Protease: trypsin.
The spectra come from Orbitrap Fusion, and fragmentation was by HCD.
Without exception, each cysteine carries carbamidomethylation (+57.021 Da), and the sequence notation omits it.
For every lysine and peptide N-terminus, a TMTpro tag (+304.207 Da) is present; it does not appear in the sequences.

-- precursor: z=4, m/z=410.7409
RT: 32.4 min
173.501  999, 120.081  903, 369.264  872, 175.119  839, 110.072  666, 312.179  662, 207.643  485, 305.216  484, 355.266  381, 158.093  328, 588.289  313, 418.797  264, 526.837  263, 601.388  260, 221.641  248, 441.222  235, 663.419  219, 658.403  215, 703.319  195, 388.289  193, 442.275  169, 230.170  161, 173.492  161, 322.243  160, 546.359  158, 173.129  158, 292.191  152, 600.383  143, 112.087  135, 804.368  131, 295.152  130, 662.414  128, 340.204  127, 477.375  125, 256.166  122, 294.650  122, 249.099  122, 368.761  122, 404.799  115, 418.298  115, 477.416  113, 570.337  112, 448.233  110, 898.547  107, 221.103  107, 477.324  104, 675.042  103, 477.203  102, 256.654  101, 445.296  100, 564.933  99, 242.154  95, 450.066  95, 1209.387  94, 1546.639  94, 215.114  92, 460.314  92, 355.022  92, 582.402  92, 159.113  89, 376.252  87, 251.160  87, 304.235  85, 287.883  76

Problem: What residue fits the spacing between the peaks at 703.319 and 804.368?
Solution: The residue matching the gap of 101.049 is threonine (T), residue mass 101.048.

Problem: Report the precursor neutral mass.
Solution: From (m/z − 1.00728) × 4 we get 1638.934 Da.

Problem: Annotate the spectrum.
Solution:
| m/z | ion |
|---|---|
| 175.119 | y1 |
| 312.179 | y2 |
| 441.222 | y3 |
| 588.289 | y4 |
| 294.650 | y4++ |
| 703.319 | y5 |
| 804.368 | y6 |
| 369.264 | b1++ |
| 418.797 | b2++ |
| 526.837 | b4++ |
| 158.093 | y1-NH3 |
| 295.152 | y2-NH3 |
| 460.314 | b3-H2O++ |
| 110.072 | H immonium |
| 112.087 | R-NH3 immonium |
| 120.081 | F immonium |
| 305.216 | cleaved tag |

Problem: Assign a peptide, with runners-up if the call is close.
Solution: KVTDFEHR
Probability: 0.99
Next best: none

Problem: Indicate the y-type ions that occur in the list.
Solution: y1, y2, y3, y4, y5 and y6.

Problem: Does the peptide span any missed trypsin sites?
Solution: Yes, 1: after K1.

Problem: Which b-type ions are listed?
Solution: b1, b2 and b4.